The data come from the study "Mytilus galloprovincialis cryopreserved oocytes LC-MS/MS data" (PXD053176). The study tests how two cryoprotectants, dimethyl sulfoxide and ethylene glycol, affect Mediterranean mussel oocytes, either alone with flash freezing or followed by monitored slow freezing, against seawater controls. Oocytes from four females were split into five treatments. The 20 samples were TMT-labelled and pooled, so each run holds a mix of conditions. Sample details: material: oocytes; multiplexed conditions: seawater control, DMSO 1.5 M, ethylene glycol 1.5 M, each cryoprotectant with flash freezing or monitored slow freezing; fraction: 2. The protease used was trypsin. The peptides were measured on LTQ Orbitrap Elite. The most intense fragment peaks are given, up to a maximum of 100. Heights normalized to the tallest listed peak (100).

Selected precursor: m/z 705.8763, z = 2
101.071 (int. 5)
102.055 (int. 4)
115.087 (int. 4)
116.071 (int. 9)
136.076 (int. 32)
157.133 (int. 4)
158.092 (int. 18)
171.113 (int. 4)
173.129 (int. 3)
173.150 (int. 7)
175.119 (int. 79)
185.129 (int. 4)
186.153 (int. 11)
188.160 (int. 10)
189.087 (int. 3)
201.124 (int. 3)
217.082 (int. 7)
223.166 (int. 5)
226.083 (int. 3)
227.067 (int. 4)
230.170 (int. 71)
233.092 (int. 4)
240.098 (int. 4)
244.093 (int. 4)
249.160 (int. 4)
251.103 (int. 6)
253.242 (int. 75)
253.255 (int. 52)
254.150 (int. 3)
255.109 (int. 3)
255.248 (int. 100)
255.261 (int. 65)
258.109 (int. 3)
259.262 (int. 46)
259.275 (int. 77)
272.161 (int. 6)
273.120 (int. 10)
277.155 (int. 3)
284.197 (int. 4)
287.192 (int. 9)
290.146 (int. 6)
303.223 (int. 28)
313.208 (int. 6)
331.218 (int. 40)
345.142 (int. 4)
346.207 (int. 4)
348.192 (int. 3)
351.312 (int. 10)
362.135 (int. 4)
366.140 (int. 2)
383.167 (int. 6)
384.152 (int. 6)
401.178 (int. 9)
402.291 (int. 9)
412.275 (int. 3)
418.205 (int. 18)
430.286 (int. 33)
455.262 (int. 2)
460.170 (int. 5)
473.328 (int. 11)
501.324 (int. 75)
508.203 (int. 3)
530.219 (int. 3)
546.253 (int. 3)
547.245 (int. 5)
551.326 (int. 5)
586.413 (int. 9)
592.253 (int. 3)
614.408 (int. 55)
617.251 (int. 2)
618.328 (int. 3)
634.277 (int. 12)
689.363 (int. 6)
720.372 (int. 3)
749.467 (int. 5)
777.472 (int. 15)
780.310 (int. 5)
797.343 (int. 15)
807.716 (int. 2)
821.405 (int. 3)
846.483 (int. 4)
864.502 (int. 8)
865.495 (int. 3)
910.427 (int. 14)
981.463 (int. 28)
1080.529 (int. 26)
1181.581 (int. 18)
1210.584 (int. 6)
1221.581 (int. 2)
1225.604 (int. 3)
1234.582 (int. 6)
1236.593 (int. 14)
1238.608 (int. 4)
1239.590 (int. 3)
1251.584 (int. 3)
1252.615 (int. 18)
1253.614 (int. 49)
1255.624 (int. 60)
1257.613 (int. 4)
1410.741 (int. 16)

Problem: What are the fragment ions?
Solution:
  175.119 y(1)
  290.146 y(2)
  418.205 y(3)
  547.245 y(4)
  634.277 y(5)
  797.343 y(6)
  910.427 y(7)
  981.463 y(8)
  1080.529 y(9)
  331.218 b(1)
  430.286 b(2)
  501.324 b(3)
  614.408 b(4)
  777.472 b(5)
  864.502 b(6)
  158.092 y(1)-NH3
  273.120 y(2)-NH3
  401.178 y(3)-NH3
  530.219 y(4)-NH3
  617.251 y(5)-NH3
  780.310 y(6)-NH3
  412.275 b(2)-H2O
  303.223 a(1)
  402.291 a(2)
  473.328 a(3)
  586.413 a(4)
  1410.741 precursor
  284.197 int. VAI
  345.142 int. SEQ
  348.192 int. AIY
  460.170 int. SEQD
  508.203 int. YSEQ
  101.071 immonium Q
  102.055 immonium E
  136.076 immonium Y
  230.170 whole tag

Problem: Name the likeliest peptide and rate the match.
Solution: [TMT6plex]-TVAIYSEQDR
Probability: 0.99
Competing matches: none close

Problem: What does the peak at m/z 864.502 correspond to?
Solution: The ion observed at m/z 864.502 is b(6). It represents the first 6 residues (TVAIYS), charge 1+.

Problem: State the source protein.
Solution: Pyruvate carboxylase (MGAL_10B012216, A0A8B6G4A3), residues 78 to 87.

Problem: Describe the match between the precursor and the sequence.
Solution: Theoretical m/z = 705.8750, thus error = +1.9 ppm.